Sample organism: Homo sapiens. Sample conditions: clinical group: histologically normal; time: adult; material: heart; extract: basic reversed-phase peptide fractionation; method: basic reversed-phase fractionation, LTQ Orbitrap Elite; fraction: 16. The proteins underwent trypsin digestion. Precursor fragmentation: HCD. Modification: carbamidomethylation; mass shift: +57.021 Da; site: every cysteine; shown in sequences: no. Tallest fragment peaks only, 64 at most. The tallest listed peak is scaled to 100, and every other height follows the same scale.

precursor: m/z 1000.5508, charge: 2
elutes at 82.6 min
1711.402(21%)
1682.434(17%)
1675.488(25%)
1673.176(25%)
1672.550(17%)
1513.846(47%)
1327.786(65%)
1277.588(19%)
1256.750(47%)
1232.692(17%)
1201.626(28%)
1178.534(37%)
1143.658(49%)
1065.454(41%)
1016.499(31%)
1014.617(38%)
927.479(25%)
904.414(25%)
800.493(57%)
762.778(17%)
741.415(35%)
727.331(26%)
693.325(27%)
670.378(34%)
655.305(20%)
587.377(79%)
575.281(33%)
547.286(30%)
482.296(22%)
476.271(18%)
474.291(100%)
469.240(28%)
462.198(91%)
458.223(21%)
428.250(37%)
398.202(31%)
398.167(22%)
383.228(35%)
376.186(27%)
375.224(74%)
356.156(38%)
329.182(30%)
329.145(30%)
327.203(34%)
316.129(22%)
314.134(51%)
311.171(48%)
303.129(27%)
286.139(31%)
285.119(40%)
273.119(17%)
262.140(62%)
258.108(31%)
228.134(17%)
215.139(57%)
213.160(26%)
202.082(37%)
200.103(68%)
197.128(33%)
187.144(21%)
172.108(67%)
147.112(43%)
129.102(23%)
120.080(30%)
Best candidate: LTNSAGEAIETLNVIVLDK (confidence 99%)
Modified residues: none; Monoisotopic mass: 1999.0837 Da; Precursor mass error: +1.7 ppm; Explained intensity: 56%; Bond coverage: 13 of 18; Source protein: Titin (TTN, Q8WZ42); Residues: 23149-23167; Neutral mass: 1999.087 Da; Order not shown by the fragments: L1-T2, S4-A5, G6-E7, T11-L12, N13-V14
Ions assigned:
1711.402(21%) "unassigned"
1682.434(17%) "unassigned"
1675.488(25%) "unassigned"
1673.176(25%) "unassigned"
1672.550(17%) "unassigned"
1513.846(47%) "y14"
1327.786(65%) "y12"
1277.588(19%) "unassigned"
1256.750(47%) "y11"
1232.692(17%) "unassigned"
1201.626(28%) "unassigned"
1178.534(37%) "unassigned"
1143.658(49%) "y10"
1065.454(41%) "unassigned"
1016.499(31%) "unassigned"
1014.617(38%) "y9"
927.479(25%) "unassigned"
904.414(25%) "unassigned"
800.493(57%) "y7"
762.778(17%) "unassigned"
741.415(35%) "unassigned"
727.331(26%) "b8-NH3"
693.325(27%) "unassigned"
670.378(34%) "unassigned"
655.305(20%) "b7-H2O"
587.377(79%) "y5"
575.281(33%) "unassigned"
547.286(30%) "unassigned"
482.296(22%) "unassigned"
476.271(18%) "unassigned"
474.291(100%) "y4"
469.240(28%) "b5-H2O"
462.198(91%) "unassigned"
458.223(21%) "internal-ETLN"
428.250(37%) "internal-TLNV"
398.202(31%) "b4-H2O"
398.167(22%) "unassigned"
383.228(35%) "unassigned"
376.186(27%) "unassigned"
375.224(74%) "y3"
356.156(38%) "unassigned"
329.182(30%) "b3"
329.145(30%) "internal-AGEA"
327.203(34%) "internal-LNV"
316.129(22%) "unassigned"
314.134(51%) "unassigned"
311.171(48%) "b3-H2O"
303.129(27%) "internal-TNS"
286.139(31%) "unassigned"
285.119(40%) "internal-TNS-H2O"
273.119(17%) "internal-NSA"
262.140(62%) "y2"
258.108(31%) "internal-AGE"
228.134(17%) "internal-LN"
215.139(57%) "b2"
213.160(26%) "internal-VI"
202.082(37%) "internal-NS"
200.103(68%) "unassigned"
197.128(33%) "b2-H2O"
187.144(21%) "a2"
172.108(67%) "unassigned"
147.112(43%) "y1"
129.102(23%) "y1-H2O"
120.080(30%) "unassigned"